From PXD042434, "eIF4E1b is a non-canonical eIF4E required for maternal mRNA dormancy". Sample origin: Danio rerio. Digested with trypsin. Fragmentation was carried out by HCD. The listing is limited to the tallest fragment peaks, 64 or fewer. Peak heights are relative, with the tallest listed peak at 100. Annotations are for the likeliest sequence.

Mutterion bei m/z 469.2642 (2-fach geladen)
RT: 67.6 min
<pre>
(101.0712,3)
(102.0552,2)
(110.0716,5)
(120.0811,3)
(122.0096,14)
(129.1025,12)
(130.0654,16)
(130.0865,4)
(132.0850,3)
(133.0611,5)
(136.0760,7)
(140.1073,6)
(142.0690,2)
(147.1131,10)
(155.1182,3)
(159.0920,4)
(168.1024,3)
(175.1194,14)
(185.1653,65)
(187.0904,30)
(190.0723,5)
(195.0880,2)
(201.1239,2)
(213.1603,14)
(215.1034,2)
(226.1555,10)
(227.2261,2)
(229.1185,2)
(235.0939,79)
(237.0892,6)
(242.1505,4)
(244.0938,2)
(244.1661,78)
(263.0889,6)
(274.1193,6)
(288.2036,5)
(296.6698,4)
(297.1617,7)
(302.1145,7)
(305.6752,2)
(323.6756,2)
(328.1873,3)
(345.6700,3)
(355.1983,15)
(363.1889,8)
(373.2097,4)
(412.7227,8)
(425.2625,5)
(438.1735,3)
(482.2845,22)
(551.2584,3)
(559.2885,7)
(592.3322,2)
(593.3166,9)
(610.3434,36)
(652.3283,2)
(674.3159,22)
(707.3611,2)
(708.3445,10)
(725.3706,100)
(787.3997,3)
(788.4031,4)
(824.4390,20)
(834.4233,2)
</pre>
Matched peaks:
- y_1 +R, 175.1194
- y_2 +L, 288.2036
- y_3 +H, 425.2625
- y_4 +G, 482.2845
- y_5 +Q, 610.3434
- y_5^2, 305.6752
- y_6 +D, 725.3706
- y_6^2, 363.1889
- y_7 +V, 824.4390
- y_7^2, 412.7227
- b_2 +LV, 213.1603
- b_3 +D, 328.1873
- y_5-NH3, 593.3166
- y_5-NH3^2, 297.1617
- y_6-H2O, 707.3611
- y_6-NH3, 708.3445
- a_2, 185.1653
- GH internal, 195.0880
- VD internal, 215.1034
- DQ internal, 244.0938
- DQGH internal, 438.1735
- imm. Q, 101.0712
- imm. H, 110.0716
Matches:
1. LVDQGHLR (confidence 0.99)
Calculated mass: 936.5141 Da; Precursor mass error: -0.3 ppm; Intensity explained: 46%; Backbone bonds with an ion: 7 of 7; Residues whose order the peaks leave open: none